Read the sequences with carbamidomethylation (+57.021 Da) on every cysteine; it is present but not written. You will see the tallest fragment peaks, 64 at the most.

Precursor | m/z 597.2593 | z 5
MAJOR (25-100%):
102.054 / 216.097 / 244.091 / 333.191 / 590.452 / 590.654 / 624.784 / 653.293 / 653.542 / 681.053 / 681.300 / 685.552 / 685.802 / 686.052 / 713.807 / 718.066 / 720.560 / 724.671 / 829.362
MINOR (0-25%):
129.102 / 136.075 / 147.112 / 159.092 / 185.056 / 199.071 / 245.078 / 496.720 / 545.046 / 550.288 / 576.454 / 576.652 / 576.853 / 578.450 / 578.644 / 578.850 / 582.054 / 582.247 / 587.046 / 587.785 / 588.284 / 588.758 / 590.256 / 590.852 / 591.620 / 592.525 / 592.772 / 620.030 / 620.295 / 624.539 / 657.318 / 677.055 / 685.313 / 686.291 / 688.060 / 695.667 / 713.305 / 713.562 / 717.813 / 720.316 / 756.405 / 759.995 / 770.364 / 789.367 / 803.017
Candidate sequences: {"NEEDEGHSN(deam)SSPRHSEAATAQREEWK": 0.30, "NEEDEGHSNSSPRHSEAATAQ(deam)REEWK": 0.25, "NEEDEGHSNSSPRHSEAATAQREEWK at M+1": 0.20, "N(deam)EEDEGHSNSSPRHSEAATAQREEWK": 0.15}
Protein: Heterogeneous nuclear ribonucleoprotein D0 (HNRNPD, Q14103) | Precursor neutral mass: 2981.260 Da
Annotated peaks for the first candidate:
- y1, 147.112
- y2, 333.191
- y17+++, 657.318
- y18+++, 695.667
- y19+++, 724.671
- y20+++, 770.364
- y21+++, 789.367
- b2, 244.091
- y1-H2O, 129.102
- a2, 216.097
- E immonium, 102.054
- W immonium, 159.092

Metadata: The sample was taken from Homo sapiens. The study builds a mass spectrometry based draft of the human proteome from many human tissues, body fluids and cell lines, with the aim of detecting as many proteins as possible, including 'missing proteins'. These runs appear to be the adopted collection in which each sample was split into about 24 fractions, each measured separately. Proteolysis: trypsin. Fragmentation was done with HCD.